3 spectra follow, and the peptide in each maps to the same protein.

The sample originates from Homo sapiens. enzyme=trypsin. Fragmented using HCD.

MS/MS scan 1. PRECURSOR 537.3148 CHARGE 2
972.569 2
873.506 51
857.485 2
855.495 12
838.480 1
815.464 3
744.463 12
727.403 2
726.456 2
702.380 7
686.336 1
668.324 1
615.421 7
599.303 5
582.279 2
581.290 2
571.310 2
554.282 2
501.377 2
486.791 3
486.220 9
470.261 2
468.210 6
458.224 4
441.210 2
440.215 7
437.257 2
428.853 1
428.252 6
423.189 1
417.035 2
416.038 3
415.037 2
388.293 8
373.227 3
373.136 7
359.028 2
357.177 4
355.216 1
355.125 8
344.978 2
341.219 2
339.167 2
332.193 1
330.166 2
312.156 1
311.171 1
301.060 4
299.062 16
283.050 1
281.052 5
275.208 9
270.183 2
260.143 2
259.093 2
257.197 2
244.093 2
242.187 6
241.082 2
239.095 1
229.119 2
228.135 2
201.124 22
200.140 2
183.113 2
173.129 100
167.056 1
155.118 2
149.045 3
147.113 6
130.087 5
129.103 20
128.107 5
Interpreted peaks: y1 at 147.113, y2 at 275.208, y3 at 388.293, y4 at 501.377, y5 at 615.421, y6 at 744.463, y7 at 873.506, y7^2+ at 437.257, y8 at 972.569, y8^2+ at 486.791, b2 at 201.124, b3 at 330.166, b6 at 686.336, y1-H2O at 129.103, y1-NH3 at 130.087, y2-H2O at 257.197, y6-H2O at 726.456, y7-H2O at 855.495, y7-H2O^2+ at 428.252, b2-H2O at 183.113, b3-H2O at 312.156, b6-H2O at 668.324, a2 at 173.129, int NI-CO at 200.140, int NI at 228.135, int VE at 229.119, int EE-H2O at 241.082, int LK at 242.187, int EN at 244.093, int EE at 259.093, int ENI-H2O at 339.167, int NIL at 341.219, int EEN-H2O at 355.125, int ENI at 357.177, int EEN at 373.136, int ENIL at 470.261, int EENI at 486.220
Likeliest peptide: TVEENILKK [99%]
Likely interfering peptide: MKLPSSVGQK/2 at m/z 537.80, with b2 at 260.143, y3 at 332.193, b3 at 373.227, y7 at 702.380, y8 at 815.464

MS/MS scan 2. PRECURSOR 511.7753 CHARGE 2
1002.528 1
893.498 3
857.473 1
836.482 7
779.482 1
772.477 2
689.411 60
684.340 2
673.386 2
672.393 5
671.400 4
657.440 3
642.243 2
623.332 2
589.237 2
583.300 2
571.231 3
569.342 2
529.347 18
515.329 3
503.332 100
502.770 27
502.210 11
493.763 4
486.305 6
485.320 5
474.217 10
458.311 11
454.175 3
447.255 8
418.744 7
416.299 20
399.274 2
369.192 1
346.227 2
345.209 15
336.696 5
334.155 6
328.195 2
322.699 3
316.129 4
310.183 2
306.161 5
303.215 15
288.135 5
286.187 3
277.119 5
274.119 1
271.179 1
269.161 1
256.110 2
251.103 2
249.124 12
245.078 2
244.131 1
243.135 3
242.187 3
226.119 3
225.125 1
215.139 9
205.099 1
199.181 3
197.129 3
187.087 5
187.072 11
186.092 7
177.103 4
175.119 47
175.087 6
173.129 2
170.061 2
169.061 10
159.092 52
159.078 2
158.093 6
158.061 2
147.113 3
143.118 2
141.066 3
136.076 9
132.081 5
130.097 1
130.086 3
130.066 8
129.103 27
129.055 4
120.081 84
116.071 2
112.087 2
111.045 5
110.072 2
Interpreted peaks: y1 at 175.119, y2 at 303.215, y3 at 416.299, y4 at 503.332, y5 at 689.411, y5^2+ at 345.209, y6 at 836.482, y6^2+ at 418.744, y7 at 893.498, y7^2+ at 447.255, b2 at 187.072, y1-NH3 at 158.093, y2-NH3 at 286.187, y3-NH3 at 399.274, y4-H2O at 485.320, y4-NH3 at 486.305, y5-H2O at 671.400, y5-NH3^2+ at 336.696, b2-H2O at 169.061, b3-H2O at 316.129, b4-H2O at 502.210, b5-H2O at 589.237, a2 at 159.078, precursor-H2O^2+ at 502.770, int GF-CO at 177.103, int GF at 205.099, int LK at 242.187, int WS-H2O at 256.110, int WS at 274.119, int FW-CO at 306.161, int FW at 334.155, immonium R-NH3 at 112.087, immonium F at 120.081, immonium W at 159.092
Likeliest peptide: EGFWSLKR [99%]

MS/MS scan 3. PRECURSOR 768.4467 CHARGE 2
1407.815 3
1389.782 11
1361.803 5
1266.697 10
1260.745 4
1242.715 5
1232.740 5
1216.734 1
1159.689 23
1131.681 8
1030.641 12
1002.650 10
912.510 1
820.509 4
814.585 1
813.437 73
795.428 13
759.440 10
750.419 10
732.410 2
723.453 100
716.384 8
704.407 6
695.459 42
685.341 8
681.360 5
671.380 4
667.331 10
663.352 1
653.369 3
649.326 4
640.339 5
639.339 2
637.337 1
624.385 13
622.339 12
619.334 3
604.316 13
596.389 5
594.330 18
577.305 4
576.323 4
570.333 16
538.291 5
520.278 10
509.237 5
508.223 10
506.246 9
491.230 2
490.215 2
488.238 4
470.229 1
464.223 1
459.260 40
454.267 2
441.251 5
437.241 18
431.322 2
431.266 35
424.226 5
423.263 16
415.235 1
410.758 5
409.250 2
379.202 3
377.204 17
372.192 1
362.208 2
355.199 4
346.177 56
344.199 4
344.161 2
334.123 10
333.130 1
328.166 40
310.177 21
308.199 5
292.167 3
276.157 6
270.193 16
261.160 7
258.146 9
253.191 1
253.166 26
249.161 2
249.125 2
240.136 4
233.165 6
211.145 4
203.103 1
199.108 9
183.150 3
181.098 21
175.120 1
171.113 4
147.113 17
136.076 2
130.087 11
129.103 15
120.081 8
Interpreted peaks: y1 at 147.113, y2 at 276.157, y3 at 377.204, y4 at 506.246, y5 at 619.334, y6 at 716.384, y7 at 813.437, y8 at 912.510, y12 at 1266.697, b2 at 270.193, b6 at 624.385, b7 at 723.453, b8 at 820.509, b8^2+ at 410.758, b10 at 1030.641, b11 at 1159.689, b12 at 1260.745, b13 at 1389.782, y1-H2O at 129.103, y1-NH3 at 130.087, y2-H2O at 258.146, y4-H2O at 488.238, y7-H2O at 795.428, y11-H2O^2+ at 576.323, b2-NH3 at 253.166, b12-H2O at 1242.715, a6 at 596.389, a7 at 695.459, a10 at 1002.650, a12 at 1232.740, precursor-H2O^2+ at 759.440, int PL-CO at 183.150, int PL at 211.145, int PPL at 308.199, int PGSL at 355.199, int PPLE at 437.241, int PGSLV at 454.267, int PPLET at 538.291, int PPLETE at 667.331
Likeliest peptide: LRPGSLVPPLETEK [99%]

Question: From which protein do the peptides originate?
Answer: Helicase SRCAP (SRCAP, Q6ZRS2).